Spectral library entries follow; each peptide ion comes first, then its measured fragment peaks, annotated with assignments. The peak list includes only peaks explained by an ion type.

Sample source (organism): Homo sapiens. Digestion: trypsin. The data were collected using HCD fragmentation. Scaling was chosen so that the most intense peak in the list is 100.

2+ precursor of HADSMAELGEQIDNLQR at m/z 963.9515
110.071 62 Imm-H
175.119 21 y1+
181.108 29 a2+
209.103 100 b2+
303.177 9 y2+
306.119 19 b3-H2O+
324.130 30 b3+
393.151 5 b4-H2O+
411.161 13 b4+
416.261 5 y3+
514.207 5 a5+
524.191 12 b5-H2O+
530.304 39 y4+
542.202 17 b5+
585.244 4 b11++
613.239 24 b6+
645.330 15 y5+
724.270 4 b7-H2O+
742.281 31 b7+
758.414 9 y6+
827.370 5 a8+
855.364 27 b8+
886.472 13 y7+
912.384 5 b9+
954.945 28 precursor-H2O++
955.445 37 precursor-NH3++
1015.516 8 y8+
1041.429 6 b10+
1072.536 48 y9+
1169.486 5 b11+
1185.620 26 y10+
1282.571 5 b12+
1314.662 16 y11+
1385.700 21 y12+
1397.598 7 b13+
1516.740 5 y13+
1603.773 10 y14+
1718.797 20 y15+
1789.834 6 y16+
Assignment confidence: near certain

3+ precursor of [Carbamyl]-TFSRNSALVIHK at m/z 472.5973
110.071 100 Imm-H
120.081 80 Imm-F
129.102 61 y1-H2O+
130.086 20 y1-NH3+
145.061 50 b1+
147.113 53 y1+
266.159 31 y2-H2O+
284.171 74 y2+
397.254 62 y3+
496.325 60 y4+
562.828 87 y10++
609.407 46 y5+
636.364 77 y11++
807.369 33 b7+
Assignment confidence: near certain

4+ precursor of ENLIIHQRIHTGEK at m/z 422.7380
129.102 31 y1-H2O+
130.086 23 y1-NH3+
147.113 22 y1+
199.181 45 LI-CO internal
226.082 19 b2-H2O+
227.176 13 LI internal
244.093 7 b2+
251.151 19 IH internal
333.175 12 y3+
339.168 26 b3-H2O+
369.200 52 y9+++
406.895 68 y10+++
434.225 18 y4+
444.588 25 y11+++
475.760 12 y8-H2O++
482.283 14 y12+++
484.768 41 y8++
544.291 16 y9-H2O++
553.297 100 y9++
601.324 12 y10-NH3++
609.842 48 y10++
666.379 16 y11++
968.537 11 y8+
Assignment confidence: near certain